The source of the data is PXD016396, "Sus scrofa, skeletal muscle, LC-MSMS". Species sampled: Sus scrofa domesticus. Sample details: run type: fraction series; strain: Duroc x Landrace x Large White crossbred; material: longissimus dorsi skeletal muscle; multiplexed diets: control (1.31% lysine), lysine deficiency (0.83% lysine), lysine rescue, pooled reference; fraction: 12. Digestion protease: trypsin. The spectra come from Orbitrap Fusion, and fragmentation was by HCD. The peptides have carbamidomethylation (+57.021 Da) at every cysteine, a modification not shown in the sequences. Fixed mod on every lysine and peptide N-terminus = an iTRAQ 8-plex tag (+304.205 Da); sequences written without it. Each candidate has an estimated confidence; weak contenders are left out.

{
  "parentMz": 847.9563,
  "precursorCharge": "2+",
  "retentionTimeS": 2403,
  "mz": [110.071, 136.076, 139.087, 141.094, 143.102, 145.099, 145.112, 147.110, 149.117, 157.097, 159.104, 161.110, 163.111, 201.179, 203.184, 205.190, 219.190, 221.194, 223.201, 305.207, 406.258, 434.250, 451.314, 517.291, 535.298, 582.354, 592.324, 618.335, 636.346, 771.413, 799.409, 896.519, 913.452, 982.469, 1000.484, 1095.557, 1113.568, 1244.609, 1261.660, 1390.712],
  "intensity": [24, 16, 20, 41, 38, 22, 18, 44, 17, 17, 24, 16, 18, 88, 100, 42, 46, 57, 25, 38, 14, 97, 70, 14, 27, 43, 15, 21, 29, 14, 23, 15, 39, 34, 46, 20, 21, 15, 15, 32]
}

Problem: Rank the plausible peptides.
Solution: ETTYNSIMK 99%

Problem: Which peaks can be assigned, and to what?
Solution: 136.076: immonium Y | 406.258: a1 | 434.250: b1 | 451.314: y1 | 517.291: b2-18 | 535.298: b2 | 582.354: y2 | 618.335: b3-18 | 636.346: b3 | 771.413: a4 | 799.409: b4 | 896.519: y5 | 913.452: b5 | 982.469: b6-18 | 1000.484: b6 | 1095.557: b7-18 | 1113.568: b7 | 1244.609: b8 | 1261.660: y8

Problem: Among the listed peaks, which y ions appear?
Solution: y1, y2, y5 and y8.

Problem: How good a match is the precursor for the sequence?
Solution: The error is -11.2 ppm relative to the theoretical m/z of 847.9658.

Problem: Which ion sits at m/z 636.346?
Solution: Identity of m/z 636.346: b3 - the first 3 residues (ETT), charge 1+.

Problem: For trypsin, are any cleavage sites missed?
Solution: Zero.